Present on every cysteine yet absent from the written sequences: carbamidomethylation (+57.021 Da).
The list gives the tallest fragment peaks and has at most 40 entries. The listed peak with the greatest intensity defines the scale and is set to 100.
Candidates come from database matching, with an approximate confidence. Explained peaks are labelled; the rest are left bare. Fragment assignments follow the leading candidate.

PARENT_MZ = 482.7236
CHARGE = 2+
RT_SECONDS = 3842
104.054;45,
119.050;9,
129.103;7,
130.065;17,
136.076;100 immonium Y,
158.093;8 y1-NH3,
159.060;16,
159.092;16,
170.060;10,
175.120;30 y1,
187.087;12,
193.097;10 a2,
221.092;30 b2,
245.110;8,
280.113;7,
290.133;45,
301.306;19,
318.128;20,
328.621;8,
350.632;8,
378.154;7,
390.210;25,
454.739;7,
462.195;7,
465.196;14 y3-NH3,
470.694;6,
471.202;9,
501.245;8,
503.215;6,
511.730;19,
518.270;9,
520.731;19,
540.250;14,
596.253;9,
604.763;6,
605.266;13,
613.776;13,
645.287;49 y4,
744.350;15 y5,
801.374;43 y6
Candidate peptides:
1) YGVYCFR (95%)
Elemental formula: C45H61N11O11S
Monoisotopic mass: 963.4273 Da
Mass error: +5.6 ppm
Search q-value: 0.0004
Protein's organism: Homo sapiens

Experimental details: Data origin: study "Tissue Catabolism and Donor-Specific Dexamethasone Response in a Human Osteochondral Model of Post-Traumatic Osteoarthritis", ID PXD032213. Biological source: Homo sapiens. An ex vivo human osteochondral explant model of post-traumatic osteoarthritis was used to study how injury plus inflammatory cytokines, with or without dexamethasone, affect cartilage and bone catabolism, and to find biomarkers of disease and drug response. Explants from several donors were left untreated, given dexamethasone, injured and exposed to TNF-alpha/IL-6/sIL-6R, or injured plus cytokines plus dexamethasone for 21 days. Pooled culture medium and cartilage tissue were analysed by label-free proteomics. Sample details: material: articular cartilage; clinical group: normal (Collins grade 0-1); treatment: no treatment; time: 21 days culture; medium: low-glucose phenol red-free DMEM. Protease for the digest: trypsin. MS2 spectra: HCD, acquired on Q Exactive HF-X.